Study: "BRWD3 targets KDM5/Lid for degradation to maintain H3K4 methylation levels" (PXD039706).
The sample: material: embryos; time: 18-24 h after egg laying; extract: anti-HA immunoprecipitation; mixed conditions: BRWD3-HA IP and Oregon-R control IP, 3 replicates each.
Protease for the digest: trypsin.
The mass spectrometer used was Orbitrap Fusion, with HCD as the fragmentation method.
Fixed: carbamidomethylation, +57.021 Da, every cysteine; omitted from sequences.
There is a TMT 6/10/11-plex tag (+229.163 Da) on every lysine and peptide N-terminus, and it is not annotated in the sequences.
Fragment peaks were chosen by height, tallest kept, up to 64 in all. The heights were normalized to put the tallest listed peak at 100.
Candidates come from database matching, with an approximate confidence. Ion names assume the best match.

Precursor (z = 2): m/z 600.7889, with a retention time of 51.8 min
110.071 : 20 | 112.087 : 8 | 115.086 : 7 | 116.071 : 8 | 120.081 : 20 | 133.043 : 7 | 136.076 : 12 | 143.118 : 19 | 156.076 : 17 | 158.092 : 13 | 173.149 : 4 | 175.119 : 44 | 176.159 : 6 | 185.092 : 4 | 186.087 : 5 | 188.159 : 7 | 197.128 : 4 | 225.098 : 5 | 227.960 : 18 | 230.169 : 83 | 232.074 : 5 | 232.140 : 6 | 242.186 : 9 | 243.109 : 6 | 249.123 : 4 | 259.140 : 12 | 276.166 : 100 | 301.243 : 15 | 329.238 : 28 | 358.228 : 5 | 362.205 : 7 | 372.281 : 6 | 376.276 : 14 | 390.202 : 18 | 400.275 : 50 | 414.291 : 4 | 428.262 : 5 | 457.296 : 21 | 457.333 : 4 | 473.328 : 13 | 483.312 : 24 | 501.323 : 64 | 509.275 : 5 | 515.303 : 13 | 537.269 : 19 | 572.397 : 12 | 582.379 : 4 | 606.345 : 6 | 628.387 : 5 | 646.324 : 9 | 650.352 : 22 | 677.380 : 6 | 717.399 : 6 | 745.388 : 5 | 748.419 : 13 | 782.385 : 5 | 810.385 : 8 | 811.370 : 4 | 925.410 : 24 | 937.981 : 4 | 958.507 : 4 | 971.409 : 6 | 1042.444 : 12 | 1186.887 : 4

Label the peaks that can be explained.
y1 175.12; y2 276.17; y6 811.37; b1 390.20; b2 537.27; b3 650.35; b4 810.39; b5 925.41; y1-NH3 158.09; y2-NH3 259.14; a1 362.21; a2 509.28; a4 782.39; immonium R-NH3 112.09; immonium F 120.08; immonium C(cam) 133.04; cleaved tag 230.17

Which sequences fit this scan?
CFLCDTR
Estimated confidence: very high

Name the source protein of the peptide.
Laminin subunit beta-1 (LanB1, P11046), residues 94 to 100.

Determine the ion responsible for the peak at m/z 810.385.
mz=810.385; ion=b4; description=the first 4 residues (CFLC), charge 1+